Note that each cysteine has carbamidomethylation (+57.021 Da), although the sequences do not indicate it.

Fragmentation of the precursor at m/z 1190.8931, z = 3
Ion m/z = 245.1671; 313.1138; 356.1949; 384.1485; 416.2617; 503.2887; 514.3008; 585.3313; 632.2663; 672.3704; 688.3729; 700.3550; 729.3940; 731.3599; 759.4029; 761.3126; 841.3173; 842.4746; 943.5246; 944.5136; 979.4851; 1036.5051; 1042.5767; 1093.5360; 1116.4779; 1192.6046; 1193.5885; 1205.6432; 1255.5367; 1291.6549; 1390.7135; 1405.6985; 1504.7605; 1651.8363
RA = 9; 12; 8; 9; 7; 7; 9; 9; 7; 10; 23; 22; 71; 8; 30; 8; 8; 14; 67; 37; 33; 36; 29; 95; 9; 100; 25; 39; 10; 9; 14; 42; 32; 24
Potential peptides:
* DNTATFQQDLVYDFASSYNGQYVTLGSAGNVPK (0.90)
Molecular formula: C158H232N40O55
Theoretical neutral mass: 3569.6587 Da
Backbone bonds with an ion: 10 of 32
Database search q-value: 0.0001
Identified fragments: 514.30 y5 | 585.33 y6 | 672.37 y7 | 729.39 y8 | 842.47 y9 | 943.52 y10 | 1042.58 y11 | 1205.64 y12 | 1390.71 y14 | 1504.76 y15 | 356.19 y8-H2O 2+ | 313.11 b3-H2O | 384.15 b4-H2O | 632.27 b6-H2O | 761.31 b7-NH3 | 1116.48 b10-H2O
Probably mixed in: LVINQPFAVTSTEGSYDVFVNVVGGGYAGQSGAIR [z=3] - 416.26 y4 | 503.29 y5 | 688.37 y7 | 1093.54 y12 | 1192.60 y13

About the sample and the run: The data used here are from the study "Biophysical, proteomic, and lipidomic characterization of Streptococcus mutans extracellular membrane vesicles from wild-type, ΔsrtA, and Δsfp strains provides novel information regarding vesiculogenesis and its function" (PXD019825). The analysed material came from Streptococcus mutans serotype C. Experimental condition: material: cytoplasmic membrane; medium: Terleckyj defined medium; genotype: sfp deletion. The peptides come from proteins digested with trypsin. MS/MS acquired on Q Exactive HF.